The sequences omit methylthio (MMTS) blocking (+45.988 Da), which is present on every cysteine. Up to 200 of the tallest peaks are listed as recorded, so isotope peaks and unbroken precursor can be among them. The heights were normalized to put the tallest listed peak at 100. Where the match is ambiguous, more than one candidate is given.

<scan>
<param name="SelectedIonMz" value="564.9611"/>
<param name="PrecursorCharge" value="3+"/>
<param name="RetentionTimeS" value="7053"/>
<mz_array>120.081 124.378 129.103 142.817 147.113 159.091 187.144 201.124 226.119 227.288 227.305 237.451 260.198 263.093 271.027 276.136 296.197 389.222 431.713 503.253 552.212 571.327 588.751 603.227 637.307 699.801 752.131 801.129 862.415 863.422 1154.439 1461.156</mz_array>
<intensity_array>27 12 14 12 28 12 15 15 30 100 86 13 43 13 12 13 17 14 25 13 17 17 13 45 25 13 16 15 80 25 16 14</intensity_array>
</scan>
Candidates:
#1 VTLAGFLEPQCLDLK | 90%
Molecular formula: C76H125N17O22S2; Backbone bonds with an ion: 5 of 14; Residues the ladder does not order: V1-T2, L3-E8, P9-Q10, C11-D13
Peak assignments: 147.113 -> y(1) +K | 260.198 -> y(2) +L | 637.307 -> y(5) +CLD | 862.415 -> y(7) +PQ | 431.713 -> y(7)++ | 201.124 -> b(2) +VT | 129.103 -> y(1)-H2O | 296.197 -> b(3)-H2O | 571.327 -> b(6)-H2O | 276.136 -> int(AGF) | 389.222 -> int(LAGF) | 603.227 -> int(PQCLD) | 120.081 -> immonium F | 863.422 -> y(7) isotope

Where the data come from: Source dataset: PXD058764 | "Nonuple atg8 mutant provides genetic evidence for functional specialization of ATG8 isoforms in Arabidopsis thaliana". The sample material stems from Arabidopsis thaliana. Sample conditions: strain: Col-0; material: seedlings, 7-day-old; extract: streptavidin pull-down of biotinylated proteins, on-bead trypsin digest. Digestion was done with trypsin. Instrument: Orbitrap Exploris 480, HCD.